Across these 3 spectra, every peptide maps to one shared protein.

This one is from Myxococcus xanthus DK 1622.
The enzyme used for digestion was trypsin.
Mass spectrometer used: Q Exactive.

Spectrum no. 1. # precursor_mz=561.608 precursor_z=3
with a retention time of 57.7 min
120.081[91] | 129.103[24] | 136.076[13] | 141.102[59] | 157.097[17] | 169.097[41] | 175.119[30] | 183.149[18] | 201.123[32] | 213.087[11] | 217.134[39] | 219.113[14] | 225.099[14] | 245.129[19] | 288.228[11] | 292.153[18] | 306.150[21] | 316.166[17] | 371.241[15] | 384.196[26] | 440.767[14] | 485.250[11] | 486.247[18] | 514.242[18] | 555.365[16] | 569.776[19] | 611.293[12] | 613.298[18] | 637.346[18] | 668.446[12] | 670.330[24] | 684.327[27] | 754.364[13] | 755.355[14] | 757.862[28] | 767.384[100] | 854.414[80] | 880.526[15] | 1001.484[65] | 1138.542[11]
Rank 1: APFAASHFSPGQFYR [0.99]
Peak assignments: 767.384 [y6]; 120.081 [immonium F]; 854.414 [y7]; 1001.484 [y8]; 141.102 [a2]; 169.097 [b2]; 217.134 [int(PF-CO)]; 175.119 [y1]; 757.862 [y13 2+]; 684.327 [y12 2+]; 384.196 [y6 2+]; 670.330 [y5]; 245.129 [int(PF)]; 569.776 [y9 2+]; 316.166 [b3]; 225.099 [int(SH)]; 219.113 [int(FA)]; 136.076 [immonium Y]; 611.293 [int(PFAASH)]; 485.250 [y3]; 1138.542 [y9]

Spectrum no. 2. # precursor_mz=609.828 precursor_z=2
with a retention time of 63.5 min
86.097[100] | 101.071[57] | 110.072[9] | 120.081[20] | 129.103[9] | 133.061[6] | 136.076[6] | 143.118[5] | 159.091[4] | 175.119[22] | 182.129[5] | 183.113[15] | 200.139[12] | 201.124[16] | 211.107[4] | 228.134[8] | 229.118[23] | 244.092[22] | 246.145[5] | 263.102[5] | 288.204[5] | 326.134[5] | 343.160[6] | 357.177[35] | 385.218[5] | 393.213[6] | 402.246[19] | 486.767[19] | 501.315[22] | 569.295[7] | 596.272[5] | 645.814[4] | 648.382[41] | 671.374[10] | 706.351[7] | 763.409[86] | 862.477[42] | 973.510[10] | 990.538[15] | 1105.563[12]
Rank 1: LDQVDFVNLR [0.99]
Peak assignments: 86.097 [immonium L/I]; 763.409 [y6]; 101.071 [immonium Q]; 862.477 [y7]; 648.382 [y5]; 357.177 [b3]; 229.118 [b2]; 501.315 [y4]; 175.119 [y1]; 244.092 [int(DQ)]; 120.081 [immonium F]; 486.767 [y8-H2O 2+]; 402.246 [y3]; 201.124 [a2]; 990.538 [y8]; 1105.563 [y9]; 200.139 [int(QV-CO)]; 973.510 [y8-NH3]; 228.134 [int(QV)]; 343.160 [int(DQV)]; 288.204 [y2]; 385.218 [y3-NH3]; 263.102 [int(DF)]; 211.107 [b2-H2O]

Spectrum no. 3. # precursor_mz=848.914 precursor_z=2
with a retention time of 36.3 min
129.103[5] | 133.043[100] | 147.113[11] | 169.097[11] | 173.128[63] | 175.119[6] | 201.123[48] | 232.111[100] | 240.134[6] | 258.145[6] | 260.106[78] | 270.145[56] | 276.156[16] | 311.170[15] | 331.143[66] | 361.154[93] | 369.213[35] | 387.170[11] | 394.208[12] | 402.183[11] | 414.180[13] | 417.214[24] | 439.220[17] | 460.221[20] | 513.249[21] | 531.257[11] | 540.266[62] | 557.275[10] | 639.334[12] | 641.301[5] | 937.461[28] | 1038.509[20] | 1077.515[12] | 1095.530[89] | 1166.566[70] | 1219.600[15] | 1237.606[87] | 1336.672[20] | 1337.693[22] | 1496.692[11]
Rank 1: TVC(cam)VAAGTSPNVTYEK [0.99]
Peak assignments: 232.111 [int(VC(cam)-CO)]; 133.043 [immonium C(cam)]; 361.154 [b3]; 1095.530 [y10]; 1237.606 [y12]; 260.106 [int(VC(cam))]; 1166.566 [y11]; 331.143 [int(C(cam)VA)]; 173.128 [a2]; 540.266 [y4]; 201.123 [b2]; 937.461 [y8]; 513.249 [b5-H2O]; 1336.672 [y13]; 460.221 [b4]; 1038.509 [y9]; 439.220 [y3]; 276.156 [y2]; 311.170 [int(PNV)]; 1219.600 [y12-H2O]; 1077.515 [y10-H2O]; 639.334 [y5]; 402.183 [int(C(cam)VAA)]; 147.113 [y1]; 1496.692 [y14]; 531.257 [b5]; 258.145 [y2-H2O]; 129.103 [y1-H2O]; 641.301 [b7-H2O]

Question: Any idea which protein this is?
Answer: FAD-binding FR-type domain-containing protein (MXAN_5336, Q1D1I7).

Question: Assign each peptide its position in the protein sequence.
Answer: TVCVAAGTSPNVTYEK (799-814), APFAASHFSPGQFYR (955-969), LDQVDFVNLR (1220-1229).

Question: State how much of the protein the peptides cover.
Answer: 41 of 1259 residues, which is 3%.